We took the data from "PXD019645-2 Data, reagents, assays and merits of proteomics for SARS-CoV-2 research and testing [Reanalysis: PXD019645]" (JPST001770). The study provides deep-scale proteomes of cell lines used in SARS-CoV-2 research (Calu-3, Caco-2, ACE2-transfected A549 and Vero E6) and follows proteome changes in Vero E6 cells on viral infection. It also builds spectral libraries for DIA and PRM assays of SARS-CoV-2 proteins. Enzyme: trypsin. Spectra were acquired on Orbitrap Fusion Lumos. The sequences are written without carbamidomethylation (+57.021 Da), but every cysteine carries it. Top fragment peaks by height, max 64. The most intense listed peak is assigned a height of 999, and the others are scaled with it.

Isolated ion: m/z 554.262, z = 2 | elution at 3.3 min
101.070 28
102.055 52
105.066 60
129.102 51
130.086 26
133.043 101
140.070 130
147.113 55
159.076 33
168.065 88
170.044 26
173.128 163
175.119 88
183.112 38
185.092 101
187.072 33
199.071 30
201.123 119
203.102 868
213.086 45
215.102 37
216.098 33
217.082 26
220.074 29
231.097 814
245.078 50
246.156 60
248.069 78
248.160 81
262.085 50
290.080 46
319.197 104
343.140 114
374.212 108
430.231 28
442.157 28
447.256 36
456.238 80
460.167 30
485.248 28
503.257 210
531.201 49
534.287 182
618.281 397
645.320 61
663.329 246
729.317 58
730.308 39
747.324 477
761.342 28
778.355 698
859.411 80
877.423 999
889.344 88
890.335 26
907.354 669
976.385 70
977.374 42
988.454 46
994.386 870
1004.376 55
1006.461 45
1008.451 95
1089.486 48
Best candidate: TEVDESQATK, probability 99%
Modifications: none; Intensity explained: 50%; Bond coverage: 9 of 9; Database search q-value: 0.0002; Measured neutral mass: 1106.509 Da
Peak annotations:
  101.070 Imm-Q
  102.055 Imm-E
  129.102 y(1)-H2O
  130.086 y(1)-NH3
  147.113 y(1)
  199.071 internal ES-H2O
  203.102 a(2)
  213.086 b(2)-H2O
  215.102 internal VD
  216.098 internal SQ
  217.082 internal ES
  231.097 b(2)
  245.078 internal DE
  248.160 y(2)
  319.197 y(3)
  430.231 y(4)-NH3
  447.256 y(4)
  460.167 internal DESQ
  534.287 y(5)
  645.320 y(6)-H2O
  663.329 y(6)
  778.355 y(7)
  859.411 y(8)-H2O
  877.423 y(8)
  988.454 y(9)-H2O
  1006.461 y(9)
Probable co-eluting peptide: ISCEDEQAR, charge 2, m/z 554.24; its peaks: y(1) 175.119, b(2) 201.123, y(2) 246.156, y(3) 374.212, y(4) 503.257, y(5) 618.281, y(6) 747.324, y(7) 907.354, y(8) 994.386